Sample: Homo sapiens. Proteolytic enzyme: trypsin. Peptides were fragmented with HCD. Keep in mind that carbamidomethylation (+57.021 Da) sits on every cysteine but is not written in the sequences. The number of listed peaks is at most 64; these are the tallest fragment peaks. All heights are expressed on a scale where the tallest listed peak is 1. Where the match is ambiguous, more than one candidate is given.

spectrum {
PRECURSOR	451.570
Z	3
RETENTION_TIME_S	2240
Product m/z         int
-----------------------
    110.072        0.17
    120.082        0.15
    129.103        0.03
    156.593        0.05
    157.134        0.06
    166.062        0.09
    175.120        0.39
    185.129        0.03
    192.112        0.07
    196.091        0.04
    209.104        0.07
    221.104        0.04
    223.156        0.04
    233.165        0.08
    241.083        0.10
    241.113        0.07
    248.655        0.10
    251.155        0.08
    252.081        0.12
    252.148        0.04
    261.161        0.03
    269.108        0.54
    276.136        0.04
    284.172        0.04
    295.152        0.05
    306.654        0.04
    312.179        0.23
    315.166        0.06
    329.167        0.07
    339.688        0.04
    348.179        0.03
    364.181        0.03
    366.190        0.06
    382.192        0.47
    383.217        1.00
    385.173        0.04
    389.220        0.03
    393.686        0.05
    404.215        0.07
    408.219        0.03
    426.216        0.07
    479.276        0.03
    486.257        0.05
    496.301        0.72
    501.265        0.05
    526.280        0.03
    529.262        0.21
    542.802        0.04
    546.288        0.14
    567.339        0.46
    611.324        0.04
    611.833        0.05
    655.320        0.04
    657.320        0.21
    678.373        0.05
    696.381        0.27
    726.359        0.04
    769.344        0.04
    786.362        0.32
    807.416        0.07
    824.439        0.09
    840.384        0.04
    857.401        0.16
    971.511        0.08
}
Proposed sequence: MHLFQEAIAHR
Confidence: firm
Alternative assignments: n/a
Mods: none
Matched intensity: 86%
Protein match: GATOR1 complex protein DEPDC5 (DEPDC5, O75140)
Taxon: Homo sapiens
Residues whose order the peaks leave open: none
Labelled peaks: 175.120 is y1; 312.179 is y2; 156.593 is y2^2; 383.217 is y3; 192.112 is y3^2; 496.301 is y4; 248.655 is y4^2; 567.339 is y5; 284.172 is y5^2; 696.381 is y6; 824.439 is y7; 971.511 is y8; 486.257 is y8^2; 542.802 is y9^2; 611.324 is y10^2; 269.108 is b2; 382.192 is b3; 529.262 is b4; 657.320 is b5; 329.167 is b5^2; 786.362 is b6; 393.686 is b6^2; 857.401 is b7; 295.152 is y2-NH3; 366.190 is y3-NH3; 479.276 is y4-NH3; 678.373 is y6-H2O; 339.688 is y6-H2O^2; 807.416 is y7-NH3; 404.215 is y7-NH3^2; 364.181 is b3-H2O; 769.344 is b6-NH3; 385.173 is b6-NH3^2; 241.113 is a2; 501.265 is a4; 157.134 is int. AI-CO; 185.129 is int. AI; 209.104 is int. AH; 233.165 is int. LF-CO; 261.161 is int. LF; 276.136 is int. FQ; 389.220 is int. LFQ; 526.280 is int. HLFQ; 110.072 is imm. H; 120.082 is imm. F